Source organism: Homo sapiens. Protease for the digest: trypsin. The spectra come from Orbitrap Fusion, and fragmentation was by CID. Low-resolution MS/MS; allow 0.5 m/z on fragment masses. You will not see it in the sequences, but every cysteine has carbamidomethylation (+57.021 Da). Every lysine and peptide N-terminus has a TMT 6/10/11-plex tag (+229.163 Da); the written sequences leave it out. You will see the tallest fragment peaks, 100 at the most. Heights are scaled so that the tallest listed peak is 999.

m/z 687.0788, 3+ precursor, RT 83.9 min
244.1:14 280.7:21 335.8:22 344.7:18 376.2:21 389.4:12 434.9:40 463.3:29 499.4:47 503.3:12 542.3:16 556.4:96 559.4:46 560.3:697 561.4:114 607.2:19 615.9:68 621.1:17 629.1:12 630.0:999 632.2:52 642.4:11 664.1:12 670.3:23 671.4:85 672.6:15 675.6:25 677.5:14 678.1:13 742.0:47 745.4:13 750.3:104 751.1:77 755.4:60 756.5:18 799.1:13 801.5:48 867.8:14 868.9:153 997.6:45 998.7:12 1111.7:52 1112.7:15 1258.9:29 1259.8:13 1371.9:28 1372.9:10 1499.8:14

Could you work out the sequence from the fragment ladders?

The neutral mass of the precursor (m/z 687.0788, 3+) is 2058.215 Da.

y series, reading in from the C-terminus, initial value water plus a proton (19.018):
y1 376.2: +357.2 = K(+229.16)
y2 463.3: +87.1 = S
y3 560.3: +97.0 = P
y5 801.5: +241.2 = possibly L/I + Q (order not shown)
The gap from the last y ion to the whole peptide (MH+) is 1257.7, which corresponds to residues not identified by this step

Starting from a proton (1.007), the b series reads from the N-terminus:
b ion 755.4: +754.4 = residues not identified by this step
b ion 868.9: +113.5 = L/I
b ion 997.6: +128.7 = E
b ion 1111.7: +114.1 = N
b ion 1258.9: +147.2 = F
b ion 1371.9: +113.0 = L/I
b ion 1499.8: +127.9 = Q
Mass difference, last b ion to MH+ minus H2O: 541.4 = residues not identified by this step

Partial sequence: <754.4>LENFLQPSK. Mass does not tell L from I, so L stands for either.

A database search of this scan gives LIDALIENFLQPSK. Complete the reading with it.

- (tmt)-LIDAL: calculated 754.479, observed 754.4
Calculated mass 2058.213 Da; observed 2058.215 Da.

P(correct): 0.99
Explained peaks:
280.7 → y3++
376.2 → y1+
434.9 → b6++
463.3 → y2+
499.4 → b7++
556.4 → b8++
560.3 → y3+
561.4 → y3+ isotope
630.0 → b9++
670.3 → y4-H2O+
671.4 → y4-NH3+
750.3 → b11++
755.4 → b5+
756.5 → b5+ isotope
801.5 → y5+
868.9 → b6+
997.6 → b7+
998.7 → b7+ isotope
1111.7 → b8+
1112.7 → b8+ isotope
1258.9 → b9+
1259.8 → b9+ isotope
1371.9 → b10+
1372.9 → b10+ isotope
1499.8 → b11+